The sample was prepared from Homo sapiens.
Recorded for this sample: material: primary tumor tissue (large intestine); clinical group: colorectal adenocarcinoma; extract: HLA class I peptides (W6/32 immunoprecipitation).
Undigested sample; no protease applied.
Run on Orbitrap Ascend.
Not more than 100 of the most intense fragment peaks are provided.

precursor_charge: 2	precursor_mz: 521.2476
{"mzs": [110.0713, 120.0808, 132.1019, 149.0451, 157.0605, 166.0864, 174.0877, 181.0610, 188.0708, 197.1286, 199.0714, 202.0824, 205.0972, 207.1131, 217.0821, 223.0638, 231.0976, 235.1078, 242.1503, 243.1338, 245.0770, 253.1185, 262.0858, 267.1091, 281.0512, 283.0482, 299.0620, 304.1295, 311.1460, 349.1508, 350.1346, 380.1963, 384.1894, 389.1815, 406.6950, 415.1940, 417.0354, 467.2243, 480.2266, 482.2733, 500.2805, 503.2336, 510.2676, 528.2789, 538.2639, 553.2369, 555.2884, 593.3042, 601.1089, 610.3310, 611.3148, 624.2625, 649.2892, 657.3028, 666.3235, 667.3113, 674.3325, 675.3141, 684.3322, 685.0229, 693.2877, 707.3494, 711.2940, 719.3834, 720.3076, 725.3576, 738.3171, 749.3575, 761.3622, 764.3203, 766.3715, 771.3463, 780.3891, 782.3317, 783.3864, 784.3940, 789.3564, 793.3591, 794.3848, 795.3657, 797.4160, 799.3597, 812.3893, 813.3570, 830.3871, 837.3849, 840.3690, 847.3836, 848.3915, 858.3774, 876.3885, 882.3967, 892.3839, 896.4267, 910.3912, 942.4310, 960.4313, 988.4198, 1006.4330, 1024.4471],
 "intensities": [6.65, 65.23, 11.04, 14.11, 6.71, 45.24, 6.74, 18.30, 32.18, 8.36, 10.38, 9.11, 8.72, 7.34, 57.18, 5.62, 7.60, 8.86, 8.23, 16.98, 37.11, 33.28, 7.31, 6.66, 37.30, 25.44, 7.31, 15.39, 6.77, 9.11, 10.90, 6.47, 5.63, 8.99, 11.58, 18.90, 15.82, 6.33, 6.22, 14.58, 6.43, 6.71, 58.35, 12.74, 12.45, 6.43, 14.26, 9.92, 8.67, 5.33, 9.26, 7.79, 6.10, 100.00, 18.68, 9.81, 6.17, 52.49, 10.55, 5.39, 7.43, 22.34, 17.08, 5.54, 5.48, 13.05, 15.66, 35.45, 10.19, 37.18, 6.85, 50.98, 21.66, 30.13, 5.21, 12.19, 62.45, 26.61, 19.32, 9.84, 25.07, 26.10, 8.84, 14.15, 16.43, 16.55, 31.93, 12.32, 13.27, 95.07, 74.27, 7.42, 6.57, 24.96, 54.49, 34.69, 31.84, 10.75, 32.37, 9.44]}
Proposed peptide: DEIEHSAQL
Estimated confidence: almost certain
Alternative assignments: nothing close
Mods: none | Molecular formula: C43H68N12O18 | Theoretical neutral mass: 1040.4775 Da | Precursor mass error: +3.1 ppm | Bond coverage: 7 of 8 | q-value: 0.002 | Protein match: Centriole and centriolar satellite protein OFD1 (OFD1, O75665) | Position in protein: 513-521 | Order not fixed by the main ion series: D1-E2
Annotated peaks:
110.0713	Imm-H
132.1019	y1
217.0821	a2
242.1503	y2-H2O
243.1338	y2-NH3
245.0770	b2
467.2243	internal-IEHS
538.2639	y5-NH3
555.2884	y5
624.2625	b5
666.3235	y6-H2O
667.3113	y6-NH3
684.3322	y6
693.2877	b6-H2O
711.2940	b6
764.3203	b7-H2O
780.3891	y7-NH3
782.3317	b7
797.4160	y7
882.3967	a8
892.3839	b8-H2O
910.3912	b8